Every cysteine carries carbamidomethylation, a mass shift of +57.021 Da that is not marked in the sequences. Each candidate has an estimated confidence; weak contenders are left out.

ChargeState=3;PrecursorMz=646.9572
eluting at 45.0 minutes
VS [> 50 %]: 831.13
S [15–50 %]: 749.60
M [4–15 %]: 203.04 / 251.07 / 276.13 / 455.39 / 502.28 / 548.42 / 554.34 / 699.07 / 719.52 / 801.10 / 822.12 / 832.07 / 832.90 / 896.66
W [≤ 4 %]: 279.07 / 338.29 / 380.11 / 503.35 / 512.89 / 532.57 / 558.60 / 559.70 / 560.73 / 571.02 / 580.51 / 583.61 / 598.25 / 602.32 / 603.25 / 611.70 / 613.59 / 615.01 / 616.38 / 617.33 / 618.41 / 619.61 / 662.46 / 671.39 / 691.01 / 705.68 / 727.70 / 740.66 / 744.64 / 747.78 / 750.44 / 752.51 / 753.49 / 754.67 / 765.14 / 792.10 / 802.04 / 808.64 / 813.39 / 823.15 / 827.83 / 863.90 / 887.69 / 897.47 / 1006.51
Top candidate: FMYTDWADRHNPETR - 99%
Mods: none
Theoretical neutral mass: 1937.8479 Da
Error: +1.0 ppm
Intensity explained: 69%
Observed mass: 1937.850 Da
Order not shown by the fragments: D5-D8, R9-H10, T14-R15
Peaks accounted for: y3++ at 203.04, a2 at 251.07, y2 at 276.13, b2 at 279.07, y7++ at 455.39, y4 at 502.28, y4 isotope at 503.35, y13+++ at 554.34, y5 at 616.38, y11++ at 699.07, b11++ at 719.52, y12++ at 749.60, y13-H2O++ at 822.12, y13++ at 831.13, y14++ at 896.66

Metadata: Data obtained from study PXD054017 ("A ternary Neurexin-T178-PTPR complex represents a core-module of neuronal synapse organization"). Organisms in this study: Mus musculus and Rattus norvegicus. The sample: material: brain membrane fraction; genotype: HA-NLGN1 knock-in; treatment: affinity purification with anti-HA-NLGN1; method: Orbitrap Elite, CID top10. Proteolysis was carried out with trypsin. Fragment m/z values are accurate only to about 0.5.